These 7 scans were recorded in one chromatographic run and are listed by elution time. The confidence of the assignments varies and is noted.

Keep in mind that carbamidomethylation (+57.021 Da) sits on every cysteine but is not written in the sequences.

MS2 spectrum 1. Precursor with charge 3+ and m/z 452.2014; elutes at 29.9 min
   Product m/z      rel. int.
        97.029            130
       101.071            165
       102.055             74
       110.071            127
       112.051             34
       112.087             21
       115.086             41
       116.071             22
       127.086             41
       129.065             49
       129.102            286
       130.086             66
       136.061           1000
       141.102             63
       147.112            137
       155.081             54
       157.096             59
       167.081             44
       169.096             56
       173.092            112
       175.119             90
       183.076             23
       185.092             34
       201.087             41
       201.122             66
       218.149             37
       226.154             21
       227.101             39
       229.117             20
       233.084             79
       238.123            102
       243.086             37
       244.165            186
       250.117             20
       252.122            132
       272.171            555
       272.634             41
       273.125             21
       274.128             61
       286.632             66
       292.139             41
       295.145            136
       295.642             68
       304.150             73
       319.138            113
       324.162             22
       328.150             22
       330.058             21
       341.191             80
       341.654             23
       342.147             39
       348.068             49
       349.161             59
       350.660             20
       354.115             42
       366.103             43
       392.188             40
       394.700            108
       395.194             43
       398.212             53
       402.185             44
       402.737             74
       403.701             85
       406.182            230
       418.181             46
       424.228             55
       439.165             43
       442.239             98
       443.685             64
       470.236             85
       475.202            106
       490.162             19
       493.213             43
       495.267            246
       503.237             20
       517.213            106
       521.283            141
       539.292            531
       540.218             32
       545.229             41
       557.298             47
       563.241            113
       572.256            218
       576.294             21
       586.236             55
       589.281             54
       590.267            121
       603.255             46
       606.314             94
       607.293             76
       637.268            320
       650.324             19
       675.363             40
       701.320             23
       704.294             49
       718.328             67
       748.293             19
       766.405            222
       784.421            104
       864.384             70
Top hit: GPHGGPSQPTS[Phospho]PR - 98%
Elemental formula: C53H84N19O21P | Bond coverage: 11 of 12
Matched peaks: {"y2": 272.171, "y5-H3PO4": 539.292, "y5": 637.268, "b5": 406.182, "b7-H2O": 572.256, "imm. Q": 101.071, "b6++": 252.122, "imm. H": 110.071, "b7": 590.267, "y5++": 319.138, "y8++": 475.202, "y4-H3PO4": 442.239, "y1": 175.119, "y3-H3PO4": 341.191, "b7++": 295.642, "b8": 718.328, "b7-H2O++": 286.632, "b3-H2O": 274.128, "b4": 349.161, "b2": 155.081, "y3": 439.165, "internal PTS[Phospho]": 366.103, "b3": 292.139, "a2": 127.086, "y4": 540.218, "imm. R-NH3": 112.087, "b8-H2O++": 350.660, "b6": 503.237, "y6-NH3": 748.293}

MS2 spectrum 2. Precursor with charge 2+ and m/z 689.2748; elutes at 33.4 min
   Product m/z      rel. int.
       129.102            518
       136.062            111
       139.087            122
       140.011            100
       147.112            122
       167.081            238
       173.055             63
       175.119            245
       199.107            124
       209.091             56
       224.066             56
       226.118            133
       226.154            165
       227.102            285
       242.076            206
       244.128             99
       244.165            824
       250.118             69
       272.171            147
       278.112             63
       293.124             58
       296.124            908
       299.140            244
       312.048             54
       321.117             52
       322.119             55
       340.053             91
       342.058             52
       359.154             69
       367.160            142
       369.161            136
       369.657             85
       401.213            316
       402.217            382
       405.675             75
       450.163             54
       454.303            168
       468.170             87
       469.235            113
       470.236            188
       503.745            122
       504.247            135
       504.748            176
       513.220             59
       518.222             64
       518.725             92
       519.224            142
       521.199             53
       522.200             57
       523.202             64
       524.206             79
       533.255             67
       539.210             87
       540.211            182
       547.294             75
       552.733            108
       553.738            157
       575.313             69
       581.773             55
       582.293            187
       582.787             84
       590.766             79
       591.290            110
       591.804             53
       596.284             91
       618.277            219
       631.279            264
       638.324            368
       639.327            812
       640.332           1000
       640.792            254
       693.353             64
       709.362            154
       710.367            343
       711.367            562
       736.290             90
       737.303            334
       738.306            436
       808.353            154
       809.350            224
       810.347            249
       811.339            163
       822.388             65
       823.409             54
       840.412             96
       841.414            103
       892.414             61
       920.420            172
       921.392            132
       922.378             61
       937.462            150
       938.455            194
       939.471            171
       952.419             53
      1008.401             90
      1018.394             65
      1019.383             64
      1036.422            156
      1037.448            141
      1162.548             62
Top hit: DKDSGSS[Phospho]S[Phospho]PLPK - 25% or DKDS[Phospho]GSSS[Phospho]PLPK - 20% or DKDSGS[Phospho]SS[Phospho]PLPK - 15% or DKDS[Phospho]GS[Phospho]SSPLPK - 10%
Matched peaks for the leading candidate: {"y2": 244.165, "y1-H2O": 129.102, "b2-NH3": 227.102, "y4": 454.303, "y2-H2O": 226.154, "b2-H2O": 226.118, "y1": 147.112, "b2": 244.128, "y10-H3PO4++": 518.725, "b3": 359.154, "y9": 1019.383}

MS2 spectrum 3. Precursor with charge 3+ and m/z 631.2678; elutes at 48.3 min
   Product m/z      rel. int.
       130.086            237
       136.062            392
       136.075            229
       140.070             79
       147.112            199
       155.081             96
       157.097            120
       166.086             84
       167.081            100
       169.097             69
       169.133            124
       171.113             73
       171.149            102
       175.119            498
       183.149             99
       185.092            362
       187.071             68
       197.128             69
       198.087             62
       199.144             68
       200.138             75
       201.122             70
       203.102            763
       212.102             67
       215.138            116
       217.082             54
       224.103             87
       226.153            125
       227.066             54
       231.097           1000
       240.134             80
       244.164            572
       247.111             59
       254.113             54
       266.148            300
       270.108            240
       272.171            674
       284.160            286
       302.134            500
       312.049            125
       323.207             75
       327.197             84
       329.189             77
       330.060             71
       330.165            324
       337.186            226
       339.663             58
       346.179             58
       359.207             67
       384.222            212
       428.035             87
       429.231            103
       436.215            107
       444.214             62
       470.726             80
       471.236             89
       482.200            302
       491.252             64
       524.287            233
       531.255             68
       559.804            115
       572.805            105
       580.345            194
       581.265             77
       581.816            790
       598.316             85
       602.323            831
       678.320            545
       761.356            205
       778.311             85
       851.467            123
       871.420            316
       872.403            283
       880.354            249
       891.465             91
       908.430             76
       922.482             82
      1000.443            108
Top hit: TEVVM[Oxidation]NSQQT[Phospho]PVGT[Phospho]PK - 95% or TEVVM[Oxidation]NS[Phospho]QQTPVGT[Phospho]PK - 5%
Elemental formula: C72H124N20O33P2S | Bond coverage: 8 of 15
Matched peaks for the leading candidate: {"b2": 231.097, "a2": 203.102, "y2": 244.164, "y6": 678.320, "b3": 330.165, "y4": 482.200, "y1-NH3": 130.086, "y4-H3PO4": 384.222, "y7-H3PO4": 761.356, "y1": 147.112, "y6-H3PO4": 580.345, "y2-H2O": 226.153, "b4": 429.231, "y5": 581.265, "y6++": 339.663, "internal VVM[Oxidation]": 346.179}

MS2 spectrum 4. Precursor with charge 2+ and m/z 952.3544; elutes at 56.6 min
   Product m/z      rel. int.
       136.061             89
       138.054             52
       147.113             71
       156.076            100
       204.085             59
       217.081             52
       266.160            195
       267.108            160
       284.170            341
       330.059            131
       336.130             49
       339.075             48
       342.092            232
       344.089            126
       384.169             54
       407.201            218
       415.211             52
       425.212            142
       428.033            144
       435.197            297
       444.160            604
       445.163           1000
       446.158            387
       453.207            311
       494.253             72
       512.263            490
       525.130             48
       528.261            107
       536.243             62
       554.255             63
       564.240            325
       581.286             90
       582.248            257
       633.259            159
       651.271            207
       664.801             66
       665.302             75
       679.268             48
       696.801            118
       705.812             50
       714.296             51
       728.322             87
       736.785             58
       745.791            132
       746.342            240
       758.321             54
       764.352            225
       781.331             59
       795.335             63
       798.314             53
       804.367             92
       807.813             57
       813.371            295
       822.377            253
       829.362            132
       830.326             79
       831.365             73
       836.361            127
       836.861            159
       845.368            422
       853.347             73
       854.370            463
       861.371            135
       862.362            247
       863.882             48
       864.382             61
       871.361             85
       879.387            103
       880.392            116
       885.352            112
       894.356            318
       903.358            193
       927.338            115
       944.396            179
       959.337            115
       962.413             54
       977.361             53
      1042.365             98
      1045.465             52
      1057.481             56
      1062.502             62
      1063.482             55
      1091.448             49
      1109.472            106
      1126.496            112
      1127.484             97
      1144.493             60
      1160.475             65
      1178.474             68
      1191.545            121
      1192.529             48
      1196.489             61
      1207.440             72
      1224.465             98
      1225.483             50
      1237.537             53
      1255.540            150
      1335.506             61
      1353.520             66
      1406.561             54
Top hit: ESVHES[Phospho]IDTM[Oxidation]S[Phospho]PMHK - 90% or ESVHES[Phospho]IDT[Phospho]M[Oxidation]SPMHK - 5%
Elemental formula: C71H116N20O33P2S2 | Bond coverage: 10 of 14
Matched peaks for the leading candidate: {"y4": 512.263, "y2": 284.170, "b5-H2O": 564.240, "b4": 453.207, "b4-H2O": 435.197, "b5": 582.248, "b7-H3PO4": 764.352, "b6-H3PO4": 651.271, "y2-H2O": 266.160, "precursor-H3PO4++": 903.358, "y8-H3PO4": 944.396, "a4": 425.212, "y12-H3PO4++": 745.791, "y7-H3PO4": 829.362, "b8-H3PO4 13C": 880.392, "b8-H2O": 959.337, "y7": 927.338, "b8-H3PO4": 879.387, "y8": 1042.365, "y10-H3PO4": 1224.465, "y5-H3PO4": 581.286, "y6-H3PO4": 728.322, "y4-H2O": 494.253, "b10-H2O": 1207.440, "y1": 147.113, "y11-H3PO4": 1353.520, "y13-H3PO4++": 795.335, "a5": 554.255, "y9-H3PO4": 1057.481, "b8": 977.361, "b2": 217.081, "y3": 415.211, "y9-CH4SO": 1091.448, "y5": 679.268}

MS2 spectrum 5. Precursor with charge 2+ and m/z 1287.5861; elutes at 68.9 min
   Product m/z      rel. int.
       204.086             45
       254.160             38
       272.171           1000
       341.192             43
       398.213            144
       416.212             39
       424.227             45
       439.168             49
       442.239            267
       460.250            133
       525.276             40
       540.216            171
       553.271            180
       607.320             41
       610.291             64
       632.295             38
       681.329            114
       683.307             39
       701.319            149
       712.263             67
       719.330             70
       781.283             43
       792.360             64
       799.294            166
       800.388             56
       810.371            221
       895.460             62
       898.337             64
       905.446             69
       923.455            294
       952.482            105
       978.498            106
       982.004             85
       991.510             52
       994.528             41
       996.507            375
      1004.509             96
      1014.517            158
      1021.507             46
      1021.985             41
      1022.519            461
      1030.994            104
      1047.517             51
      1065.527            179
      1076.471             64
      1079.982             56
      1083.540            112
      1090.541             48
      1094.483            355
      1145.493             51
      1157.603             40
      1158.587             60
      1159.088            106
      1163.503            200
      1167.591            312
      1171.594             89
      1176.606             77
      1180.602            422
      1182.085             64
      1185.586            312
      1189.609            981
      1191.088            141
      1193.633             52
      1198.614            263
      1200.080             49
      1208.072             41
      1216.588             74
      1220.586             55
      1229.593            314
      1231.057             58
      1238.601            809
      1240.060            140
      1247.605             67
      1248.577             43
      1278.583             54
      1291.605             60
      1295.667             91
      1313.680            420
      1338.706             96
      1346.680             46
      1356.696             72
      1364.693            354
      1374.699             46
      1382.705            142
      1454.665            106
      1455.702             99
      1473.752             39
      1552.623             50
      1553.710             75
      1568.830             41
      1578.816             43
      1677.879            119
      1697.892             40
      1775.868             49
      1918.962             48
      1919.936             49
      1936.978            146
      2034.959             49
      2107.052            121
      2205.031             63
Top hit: AKTDHGAEIVYKS[Phospho]PVVSGDTS[Phospho]PR - 99%
Elemental formula: C104H170N30O42P2 | Bond coverage: 16 of 22
Matched peaks: {"y2": 272.171, "precursor-H3PO4++": 1238.601, "b10": 1022.519, "b12": 1313.680, "y10-H3PO4": 996.507, "y10": 1094.483, "b11": 1185.586, "b9": 923.455, "y4-H3PO4": 442.239, "b8": 810.371, "y11-H3PO4": 1163.503, "b5": 553.271, "y4": 540.216, "y7": 799.294, "y7-H3PO4": 701.319, "b19-H3PO4": 1936.978, "b13-H3PO4": 1382.705, "b16-H3PO4": 1677.879, "b7": 681.329, "y13-H3PO4": 1454.665, "y19-H3PO4++": 1030.994, "b10-H2O": 1004.509, "b12-H2O": 1295.667, "b9-H2O": 905.446, "y6": 712.263, "b8-H2O": 792.360, "b6": 610.291, "y10-H2O": 1076.471, "b21-H3PO4": 2205.031, "a9": 895.460, "y12-H3PO4": 1291.605, "y8-H3PO4": 800.388, "y19++": 1079.982, "precursor-H2O++": 1278.583, "y3": 439.168, "b18": 1919.936, "b16": 1775.868, "b19": 2034.959, "b15-H3PO4": 1578.816, "y3-H3PO4": 341.192, "y7-H2O": 781.283, "a10": 994.528, "a5": 525.276, "b4": 416.212, "y2-H2O": 254.160}

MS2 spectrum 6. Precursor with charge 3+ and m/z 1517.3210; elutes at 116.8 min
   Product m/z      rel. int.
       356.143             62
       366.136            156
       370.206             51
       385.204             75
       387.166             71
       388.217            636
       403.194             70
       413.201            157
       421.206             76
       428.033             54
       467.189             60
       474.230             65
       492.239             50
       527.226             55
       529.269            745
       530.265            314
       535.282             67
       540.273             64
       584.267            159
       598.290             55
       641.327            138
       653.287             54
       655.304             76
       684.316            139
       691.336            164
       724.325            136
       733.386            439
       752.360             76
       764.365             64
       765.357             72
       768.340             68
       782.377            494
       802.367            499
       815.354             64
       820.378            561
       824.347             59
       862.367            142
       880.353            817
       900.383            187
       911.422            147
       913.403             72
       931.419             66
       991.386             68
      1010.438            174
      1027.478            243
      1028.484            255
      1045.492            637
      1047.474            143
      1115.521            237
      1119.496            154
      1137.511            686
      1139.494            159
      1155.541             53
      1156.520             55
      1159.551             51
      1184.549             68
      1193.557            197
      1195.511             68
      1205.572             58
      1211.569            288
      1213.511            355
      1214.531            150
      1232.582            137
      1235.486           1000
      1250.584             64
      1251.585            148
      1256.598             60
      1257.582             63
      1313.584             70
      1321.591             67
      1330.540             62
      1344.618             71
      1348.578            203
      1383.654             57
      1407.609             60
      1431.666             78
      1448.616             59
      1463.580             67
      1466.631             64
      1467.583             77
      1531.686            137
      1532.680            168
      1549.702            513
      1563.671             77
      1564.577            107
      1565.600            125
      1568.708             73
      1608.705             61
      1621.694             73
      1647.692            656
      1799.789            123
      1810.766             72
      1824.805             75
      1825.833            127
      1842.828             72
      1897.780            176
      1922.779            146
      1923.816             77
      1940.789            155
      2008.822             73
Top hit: EFQTGKEPQPS[Phospho]PPAQETGYSTLAQSYPSDLPEEPSS[Phospho]PQER - 80%
Matched peaks: {"y10": 1235.486, "y7": 880.353, "y4": 529.269, "y10-H3PO4": 1137.511, "y14": 1647.692, "b9": 1045.492, "b7": 820.378, "y14-H3PO4": 1549.702, "b7-H2O": 802.367, "y7-H3PO4": 782.377, "b11-H3PO4": 1211.569, "b9-NH3": 1028.484, "b9-H2O": 1027.478, "y11": 1348.578, "y16": 1897.780, "b6": 691.336, "internal PAQETG": 584.267, "internal PSDL": 413.201, "y8-H3PO4": 911.422, "y16-H3PO4": 1799.789, "y28-H2O++": 1563.671, "y17-NH3": 2008.822, "y15": 1810.766, "b3-H2O": 387.166, "y8-H2O": 991.386, "y12": 1463.580, "y11-H3PO4": 1250.584, "y14-H2O++": 815.354, "internal PEE": 356.143, "y14++": 824.347, "y5-H3PO4": 598.290}

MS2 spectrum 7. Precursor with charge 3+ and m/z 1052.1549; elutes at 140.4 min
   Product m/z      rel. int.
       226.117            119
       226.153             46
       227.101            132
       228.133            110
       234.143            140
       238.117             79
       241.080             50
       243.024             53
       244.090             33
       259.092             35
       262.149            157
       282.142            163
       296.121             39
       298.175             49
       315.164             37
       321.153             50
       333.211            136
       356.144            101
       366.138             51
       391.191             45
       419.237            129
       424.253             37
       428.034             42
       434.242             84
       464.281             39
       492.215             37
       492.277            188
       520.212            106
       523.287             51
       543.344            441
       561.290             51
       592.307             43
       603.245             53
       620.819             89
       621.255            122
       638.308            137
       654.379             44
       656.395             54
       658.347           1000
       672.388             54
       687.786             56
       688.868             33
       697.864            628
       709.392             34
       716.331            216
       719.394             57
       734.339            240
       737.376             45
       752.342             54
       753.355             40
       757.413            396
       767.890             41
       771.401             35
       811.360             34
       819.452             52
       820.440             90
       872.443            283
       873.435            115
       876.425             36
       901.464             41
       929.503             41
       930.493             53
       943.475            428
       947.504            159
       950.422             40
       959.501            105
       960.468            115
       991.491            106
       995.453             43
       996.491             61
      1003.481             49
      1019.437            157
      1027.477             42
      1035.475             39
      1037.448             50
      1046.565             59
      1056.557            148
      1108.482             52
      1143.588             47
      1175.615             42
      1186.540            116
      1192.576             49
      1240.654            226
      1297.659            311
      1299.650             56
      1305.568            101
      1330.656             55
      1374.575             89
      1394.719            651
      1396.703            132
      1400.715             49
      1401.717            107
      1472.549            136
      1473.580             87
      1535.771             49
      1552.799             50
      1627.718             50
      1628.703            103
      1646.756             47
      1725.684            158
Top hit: ENGHVTISES[Phospho]PEELGTPGPSLADVPGLESR - 50% or ENGHVTIS[Phospho]ESPEELGTPGPSLADVPGLESR - 25% or ENGHVT[Phospho]ISESPEELGTPGPSLADVPGLESR - 10% or ENGHVTISESPEELGT[Phospho]PGPSLADVPGLESR - 5%
Matched peaks for the leading candidate: {"y6": 658.347, "y14": 1394.719, "y14++": 697.864, "y9": 943.475, "y7": 757.413, "y13": 1297.659, "y8": 872.443, "b7-NH3": 734.339, "y12": 1240.654, "y2": 262.149, "y10": 1056.557, "b13-NH3": 1472.549, "internal PE": 227.101, "b6-NH3": 621.255, "b5-NH3": 520.212, "internal PEE": 356.144, "y12++": 620.819, "y5": 561.290, "internal PGPSLA": 523.287, "y16": 1552.799, "internal EE-H2O": 241.080, "internal PSL": 298.175, "y16-NH3": 1535.771, "y11": 1143.588, "y3": 391.191, "y16-H2O++": 767.890, "b9-NH3": 950.422, "internal EE": 259.092, "b2": 244.090, "y14-H2O++": 688.868}

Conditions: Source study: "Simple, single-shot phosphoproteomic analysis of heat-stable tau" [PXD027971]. Species listed for the study: Macaca mulatta and Rattus norvegicus. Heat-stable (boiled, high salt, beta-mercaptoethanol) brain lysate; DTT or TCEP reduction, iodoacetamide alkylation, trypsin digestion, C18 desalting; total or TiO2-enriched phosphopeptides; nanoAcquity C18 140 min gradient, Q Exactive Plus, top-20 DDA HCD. Recorded for this sample: material: dorsolateral prefrontal cortex; time: 25.3 years of age; age group: aged; extract: heat-stable fraction, TiO2 phosphopeptide enrichment. Digested with trypsin.